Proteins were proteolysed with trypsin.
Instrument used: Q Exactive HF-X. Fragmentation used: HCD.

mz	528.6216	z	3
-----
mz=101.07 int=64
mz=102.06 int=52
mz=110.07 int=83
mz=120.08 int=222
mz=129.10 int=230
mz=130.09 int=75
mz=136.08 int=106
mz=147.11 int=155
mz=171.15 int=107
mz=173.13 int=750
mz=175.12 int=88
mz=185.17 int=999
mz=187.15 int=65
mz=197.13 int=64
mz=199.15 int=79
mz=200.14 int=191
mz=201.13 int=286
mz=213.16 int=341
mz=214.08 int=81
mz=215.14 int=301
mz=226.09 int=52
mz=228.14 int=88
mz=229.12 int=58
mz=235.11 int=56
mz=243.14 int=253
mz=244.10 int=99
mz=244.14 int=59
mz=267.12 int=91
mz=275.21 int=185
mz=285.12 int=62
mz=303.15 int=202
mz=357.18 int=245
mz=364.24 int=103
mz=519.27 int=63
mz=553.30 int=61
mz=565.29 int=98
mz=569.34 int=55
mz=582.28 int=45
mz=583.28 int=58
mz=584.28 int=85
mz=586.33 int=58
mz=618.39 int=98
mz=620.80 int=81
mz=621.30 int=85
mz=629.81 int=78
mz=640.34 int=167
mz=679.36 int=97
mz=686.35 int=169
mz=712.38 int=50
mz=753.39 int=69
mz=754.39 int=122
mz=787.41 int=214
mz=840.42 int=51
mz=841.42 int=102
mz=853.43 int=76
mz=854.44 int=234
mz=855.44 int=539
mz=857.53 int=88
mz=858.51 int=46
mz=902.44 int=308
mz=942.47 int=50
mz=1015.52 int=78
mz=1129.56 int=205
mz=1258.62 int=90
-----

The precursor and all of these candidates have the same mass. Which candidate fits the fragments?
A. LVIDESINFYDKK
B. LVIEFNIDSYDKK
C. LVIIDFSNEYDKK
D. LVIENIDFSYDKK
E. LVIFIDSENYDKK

Option D.

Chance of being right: 99%
Assigned peaks: y1 147.11, y2 275.21, y4 553.30, y5 640.34, y6 787.41, y7 902.44, y8 1015.52, y9 1129.56, y9++ 565.29, y10 1258.62, y10++ 629.81, y11++ 686.35, b2 213.16, b5 569.34, y1-H2O 129.10, y1-NH3 130.09, y10-H2O++ 620.80, y10-NH3++ 621.30, a2 185.17, internal IEN 357.18, imm E 102.06, imm F 120.08, imm Y 136.08